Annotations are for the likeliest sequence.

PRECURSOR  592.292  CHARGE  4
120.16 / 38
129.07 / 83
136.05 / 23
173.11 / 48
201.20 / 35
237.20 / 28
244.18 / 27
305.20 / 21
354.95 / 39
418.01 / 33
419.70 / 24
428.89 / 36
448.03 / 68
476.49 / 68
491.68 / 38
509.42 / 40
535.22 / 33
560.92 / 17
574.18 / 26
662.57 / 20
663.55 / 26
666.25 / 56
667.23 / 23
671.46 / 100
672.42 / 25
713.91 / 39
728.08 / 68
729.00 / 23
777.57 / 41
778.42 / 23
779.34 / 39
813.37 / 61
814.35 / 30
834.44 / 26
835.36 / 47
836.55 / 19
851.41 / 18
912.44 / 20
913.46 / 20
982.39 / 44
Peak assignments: immonium F at 120.16, y1-H2O at 129.07, y3 at 305.20, b11 3+ at 428.89, b12 3+ at 448.03, y5 at 535.22, b10 2+ at 574.18, y6 at 666.25, y6 iso1 at 667.23, b12 2+ at 671.46, b13 2+ at 728.08, b14 2+ at 777.57, y7 at 813.37, y7 iso1 at 814.35, a8 at 834.44, b15 2+ at 851.41, y8 at 912.44
Match: KEEGEAFAREHGLVFMETSAK
Est. probability: 0.90
Calculated mass: 2365.1372 Da | Cleavages seen: 8 of 20 | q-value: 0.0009 | Stretches of unproven order: K1-E10, E17-T18, S19-K21

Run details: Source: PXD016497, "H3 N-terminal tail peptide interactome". Taxon: Xenopus laevis. Experimental condition: material: egg extract; extract: biotinylated H3.3 N-terminal tail peptide pull-down, streptavidin beads. The protease used was trypsin. Instrument used: Orbitrap Fusion. Fragmentation used: HCD. MS2 resolution: low (0.5 m/z tolerance).